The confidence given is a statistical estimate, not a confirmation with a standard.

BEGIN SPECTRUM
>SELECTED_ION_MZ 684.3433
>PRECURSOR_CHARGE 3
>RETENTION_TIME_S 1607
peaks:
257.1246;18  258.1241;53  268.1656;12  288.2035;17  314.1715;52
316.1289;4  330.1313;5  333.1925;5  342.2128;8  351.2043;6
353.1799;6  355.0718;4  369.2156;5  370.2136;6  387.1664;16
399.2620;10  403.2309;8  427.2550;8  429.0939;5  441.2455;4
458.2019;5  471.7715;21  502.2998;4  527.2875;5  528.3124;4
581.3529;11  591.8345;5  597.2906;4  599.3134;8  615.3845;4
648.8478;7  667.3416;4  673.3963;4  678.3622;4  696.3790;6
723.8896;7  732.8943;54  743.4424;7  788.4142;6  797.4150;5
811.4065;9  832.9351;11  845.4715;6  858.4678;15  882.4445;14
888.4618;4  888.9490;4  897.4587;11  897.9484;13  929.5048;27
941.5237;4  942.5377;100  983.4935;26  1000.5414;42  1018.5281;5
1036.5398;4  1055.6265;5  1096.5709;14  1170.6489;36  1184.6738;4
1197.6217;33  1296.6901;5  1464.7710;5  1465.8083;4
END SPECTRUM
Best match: AWEAEPAVTLTADDHGVLR 99%
Formula: C90H139N25O30
Calculated mass: 2050.0120 Da
Explained intensity: 43%
Neutral mass: 2050.008 Da
Residues the ladder does not order: A1-W2, P6-A7, H15-V17, L18-R19
Ions assigned: 258.1241 b2; 268.1656 int. PAV; 288.2035 y2; 316.1289 int. WE; 330.1313 int. EAE; 369.2156 int. PAVT; 387.1664 b3; 458.2019 b4; 581.3529 y5; 599.3134 y11²⁺; 648.8478 y12²⁺; 678.3622 y6-H2O; 696.3790 y6; 723.8896 y14-H2O²⁺; 732.8943 y14²⁺; 788.4142 y15-H2O²⁺; 797.4150 y15²⁺; 811.4065 y7; 832.9351 y16²⁺; 882.4445 y8; 888.9490 y17-NH3²⁺; 897.4587 y17²⁺; 983.4935 y9; 1096.5709 y10; 1197.6217 y11; 1296.6901 y12; 1464.7710 y14

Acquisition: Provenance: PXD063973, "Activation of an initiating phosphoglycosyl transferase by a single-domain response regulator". The sample analysed here came from Myxococcus xanthus DK 1622. Sample details: strain: DK1622 background; material: cells. Proteins were subjected to digestion with trypsin. Fragmentation by HCD; spectra measured on Orbitrap Exploris 480.